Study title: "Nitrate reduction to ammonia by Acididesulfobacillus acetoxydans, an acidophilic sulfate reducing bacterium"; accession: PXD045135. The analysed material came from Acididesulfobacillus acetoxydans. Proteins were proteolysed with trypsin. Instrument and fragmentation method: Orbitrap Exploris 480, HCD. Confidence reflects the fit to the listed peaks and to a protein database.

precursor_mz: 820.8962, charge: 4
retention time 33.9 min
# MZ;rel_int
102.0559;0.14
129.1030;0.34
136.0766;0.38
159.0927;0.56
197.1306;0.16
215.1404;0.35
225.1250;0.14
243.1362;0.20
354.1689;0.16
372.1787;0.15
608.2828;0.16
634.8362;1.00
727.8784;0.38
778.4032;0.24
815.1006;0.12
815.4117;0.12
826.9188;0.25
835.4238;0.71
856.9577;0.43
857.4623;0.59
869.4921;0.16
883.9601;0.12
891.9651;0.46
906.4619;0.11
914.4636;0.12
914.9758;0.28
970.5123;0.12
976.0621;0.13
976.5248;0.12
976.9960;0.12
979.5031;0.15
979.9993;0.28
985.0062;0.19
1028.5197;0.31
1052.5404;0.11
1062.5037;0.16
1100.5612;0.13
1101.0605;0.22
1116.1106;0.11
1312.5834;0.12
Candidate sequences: {"EAAQHAPDLEYSWLNTWPTTPSPDLRER": "90%"}
Monoisotopic mass: 3279.5585 Da; Mass error: -0.9 ppm; Intensity explained: 55%; Bonds covered: 8 of 27; Source protein: Universal stress protein UspA-like protein (DEACI_0472, A0A8S0VVN4); Species: Acididesulfobacillus acetoxydans; Precursor neutral mass: 3279.556 Da; Residues whose order the peaks leave open: E1-A6, P7-Y11, P18-R28
Peak annotations:
a1	102.0559
Imm-Y	136.0766
Imm-W	159.0927
int(LE-CO)	215.1404
int(LE-H2O)	225.1250
int(LE)	243.1362
b6	608.2828
y11²⁺	634.8362
y12²⁺	727.8784
y13²⁺	778.4032
y14-NH3²⁺	826.9188
y14²⁺	835.4238
y15²⁺	891.9651
y16²⁺	985.0062
y17²⁺	1028.5197
b12	1312.5834